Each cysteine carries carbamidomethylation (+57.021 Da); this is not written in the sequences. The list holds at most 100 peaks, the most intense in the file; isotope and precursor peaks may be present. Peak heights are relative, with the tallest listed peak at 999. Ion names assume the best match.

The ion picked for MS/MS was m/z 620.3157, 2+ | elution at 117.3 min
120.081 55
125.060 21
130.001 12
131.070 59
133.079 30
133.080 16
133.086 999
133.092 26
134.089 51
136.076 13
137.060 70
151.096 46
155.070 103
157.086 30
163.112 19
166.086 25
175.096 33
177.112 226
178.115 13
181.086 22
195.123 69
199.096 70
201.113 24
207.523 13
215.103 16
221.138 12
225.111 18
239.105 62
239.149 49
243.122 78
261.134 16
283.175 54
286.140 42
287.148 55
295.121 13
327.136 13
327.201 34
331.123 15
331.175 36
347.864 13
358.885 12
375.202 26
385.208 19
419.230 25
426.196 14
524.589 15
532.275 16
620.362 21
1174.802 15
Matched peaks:
120.081  immonium F
286.140  b(3)
166.086  y(1)
385.208  b(4)
532.275  b(5)
215.103  b(2)
Putative peptide: VDAVFVGTGDLF [80%]

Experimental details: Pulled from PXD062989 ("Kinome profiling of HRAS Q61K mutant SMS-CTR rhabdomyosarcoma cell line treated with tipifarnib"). Source species: Homo sapiens. Cleaved with trypsin. Spectra from Q Exactive HF, fragmentation method HCD.